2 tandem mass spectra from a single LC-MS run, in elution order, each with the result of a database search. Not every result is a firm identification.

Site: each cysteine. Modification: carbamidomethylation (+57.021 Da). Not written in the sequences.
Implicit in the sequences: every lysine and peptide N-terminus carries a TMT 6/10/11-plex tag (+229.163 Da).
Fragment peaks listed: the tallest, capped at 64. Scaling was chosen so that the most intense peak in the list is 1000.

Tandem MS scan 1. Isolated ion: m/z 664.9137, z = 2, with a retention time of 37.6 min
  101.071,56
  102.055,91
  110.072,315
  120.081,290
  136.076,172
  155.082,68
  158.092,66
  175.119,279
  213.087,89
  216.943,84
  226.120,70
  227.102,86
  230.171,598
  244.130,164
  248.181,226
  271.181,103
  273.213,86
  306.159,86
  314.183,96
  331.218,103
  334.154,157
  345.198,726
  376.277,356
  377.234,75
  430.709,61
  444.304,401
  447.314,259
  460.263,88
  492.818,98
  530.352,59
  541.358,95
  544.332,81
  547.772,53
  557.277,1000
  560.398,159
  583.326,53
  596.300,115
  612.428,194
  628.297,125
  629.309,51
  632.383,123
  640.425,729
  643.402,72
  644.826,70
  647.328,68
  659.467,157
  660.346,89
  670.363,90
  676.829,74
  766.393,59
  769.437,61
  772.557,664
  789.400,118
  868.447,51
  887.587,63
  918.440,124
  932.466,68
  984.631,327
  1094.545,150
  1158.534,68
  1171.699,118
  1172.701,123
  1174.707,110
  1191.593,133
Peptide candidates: unknown

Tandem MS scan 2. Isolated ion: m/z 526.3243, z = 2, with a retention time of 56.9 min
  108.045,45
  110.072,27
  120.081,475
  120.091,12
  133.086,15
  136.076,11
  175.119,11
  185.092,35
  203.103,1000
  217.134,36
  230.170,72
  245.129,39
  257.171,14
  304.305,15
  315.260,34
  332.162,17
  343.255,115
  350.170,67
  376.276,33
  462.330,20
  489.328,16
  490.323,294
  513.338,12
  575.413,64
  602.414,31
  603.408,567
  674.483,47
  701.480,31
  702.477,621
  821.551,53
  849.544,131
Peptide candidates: no peptide assigned

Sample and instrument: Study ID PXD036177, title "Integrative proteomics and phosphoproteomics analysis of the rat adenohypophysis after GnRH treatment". The sample originates from Rattus norvegicus. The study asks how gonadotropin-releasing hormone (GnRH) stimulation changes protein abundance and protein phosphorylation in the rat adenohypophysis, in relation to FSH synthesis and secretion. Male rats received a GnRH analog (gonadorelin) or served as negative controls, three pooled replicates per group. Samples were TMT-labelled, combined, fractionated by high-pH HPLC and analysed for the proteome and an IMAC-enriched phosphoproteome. Conditions of this sample: material: adenohypophysis; multiplexed conditions: negative control and GnRH (gonadorelin) treated. For digestion, trypsin was used. Tandem mass spectra were obtained on Q Exactive HF by means of HCD fragmentation.